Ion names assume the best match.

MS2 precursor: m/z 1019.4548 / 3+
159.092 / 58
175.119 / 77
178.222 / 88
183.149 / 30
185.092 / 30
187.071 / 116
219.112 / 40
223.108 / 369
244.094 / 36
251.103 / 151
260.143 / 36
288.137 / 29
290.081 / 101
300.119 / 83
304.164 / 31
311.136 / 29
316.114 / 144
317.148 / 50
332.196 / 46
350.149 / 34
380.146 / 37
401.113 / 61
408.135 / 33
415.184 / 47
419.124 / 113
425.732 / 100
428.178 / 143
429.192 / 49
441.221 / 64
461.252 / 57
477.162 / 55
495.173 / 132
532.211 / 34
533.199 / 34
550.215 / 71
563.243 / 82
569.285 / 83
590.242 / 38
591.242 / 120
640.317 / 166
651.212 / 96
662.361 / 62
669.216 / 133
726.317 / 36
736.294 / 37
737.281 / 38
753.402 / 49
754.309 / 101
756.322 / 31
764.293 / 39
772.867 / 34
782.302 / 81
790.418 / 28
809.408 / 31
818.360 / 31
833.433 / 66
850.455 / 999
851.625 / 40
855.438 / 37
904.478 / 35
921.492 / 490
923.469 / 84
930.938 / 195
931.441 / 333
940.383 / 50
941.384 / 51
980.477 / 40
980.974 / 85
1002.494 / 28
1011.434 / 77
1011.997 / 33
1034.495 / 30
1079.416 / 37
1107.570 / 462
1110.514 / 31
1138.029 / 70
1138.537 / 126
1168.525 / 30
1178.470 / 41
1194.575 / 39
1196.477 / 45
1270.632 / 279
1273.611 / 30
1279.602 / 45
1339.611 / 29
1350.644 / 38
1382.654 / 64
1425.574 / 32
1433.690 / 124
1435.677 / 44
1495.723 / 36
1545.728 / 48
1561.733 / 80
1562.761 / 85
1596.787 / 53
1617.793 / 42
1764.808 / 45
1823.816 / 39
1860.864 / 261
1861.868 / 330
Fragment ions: none made
Possible identities: no peptide assigned
Measured neutral mass: 3055.343 Da

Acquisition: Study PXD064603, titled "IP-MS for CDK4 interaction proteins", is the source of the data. Sampled organism(s): Homo sapiens. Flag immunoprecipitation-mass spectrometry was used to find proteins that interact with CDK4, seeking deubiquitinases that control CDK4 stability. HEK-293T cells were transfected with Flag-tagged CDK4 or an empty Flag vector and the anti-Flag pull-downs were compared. Sample details: strain: HEK-293T; material: cells; genotype: Flag empty vector; treatment: anti-Flag immunoprecipitation; time: 48 h after transfection; extract: Flag M2-agarose pull-down, SDS-PAGE. Protease used: trypsin. MS/MS on Orbitrap Fusion Lumos, fragmentation by HCD.